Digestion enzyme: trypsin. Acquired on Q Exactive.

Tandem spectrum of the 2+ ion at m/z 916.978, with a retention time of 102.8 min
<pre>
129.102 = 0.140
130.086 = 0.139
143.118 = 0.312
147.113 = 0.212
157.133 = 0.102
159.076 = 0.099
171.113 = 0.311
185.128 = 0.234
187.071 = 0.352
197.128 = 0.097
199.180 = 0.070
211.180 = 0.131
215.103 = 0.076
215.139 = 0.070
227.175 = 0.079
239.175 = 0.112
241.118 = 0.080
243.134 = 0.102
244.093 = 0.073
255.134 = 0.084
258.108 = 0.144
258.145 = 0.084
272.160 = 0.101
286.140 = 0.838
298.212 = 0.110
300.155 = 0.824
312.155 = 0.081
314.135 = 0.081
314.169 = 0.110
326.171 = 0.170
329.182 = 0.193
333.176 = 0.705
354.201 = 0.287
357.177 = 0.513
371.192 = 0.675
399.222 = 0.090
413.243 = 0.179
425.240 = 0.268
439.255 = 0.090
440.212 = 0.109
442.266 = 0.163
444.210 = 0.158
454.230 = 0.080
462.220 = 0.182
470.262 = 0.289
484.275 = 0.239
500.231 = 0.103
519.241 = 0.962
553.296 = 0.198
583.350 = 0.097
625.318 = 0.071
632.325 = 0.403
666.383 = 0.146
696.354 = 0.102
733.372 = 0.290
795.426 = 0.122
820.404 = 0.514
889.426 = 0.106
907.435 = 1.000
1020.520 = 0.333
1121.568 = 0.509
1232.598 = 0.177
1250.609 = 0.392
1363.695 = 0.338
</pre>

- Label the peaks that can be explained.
  907.435: y9
519.241: y5
286.140: b3
300.155: internal DAL
333.176: y3
820.404: y8
357.177: b4
1121.568: y11
632.325: y6
1250.609: y12
187.071: internal DA
1363.695: y13
1020.520: y10
143.118: a2
171.113: b2
733.372: y7
470.262: b5
185.128: internal AL
147.113: y1
329.182: a4
462.220: y4
1232.598: y12-H2O
442.266: a5
444.210: y4-H2O
129.102: y1-H2O
130.086: y1-NH3
795.426: b8-H2O
298.212: internal ALL
889.426: y9-H2O
243.134: internal LE
157.133: internal AL-CO
272.160: internal TLG
159.076: internal DA-CO
197.128: internal TI-H2O
583.350: b6
399.222: internal VDAL
258.145: a3
227.175: internal LL
215.103: internal VD
244.093: internal GEG
199.180: internal LL-CO
215.139: internal TI

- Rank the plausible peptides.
  AVDALLETISSTLGEGEK (firm, 99%)

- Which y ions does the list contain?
  y1, y3, y4, y5, y6, y7, y8, y9, y10, y11, y12 and y13.

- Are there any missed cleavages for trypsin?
  It has none.

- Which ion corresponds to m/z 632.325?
  The m/z 632.325 peak is y6, meaning the last 6 residues (LGEGEK), charge 1+.

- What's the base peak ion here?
  That peak, m/z 907.435, is y9: the last 9 residues (SSTLGEGEK), charge 1+.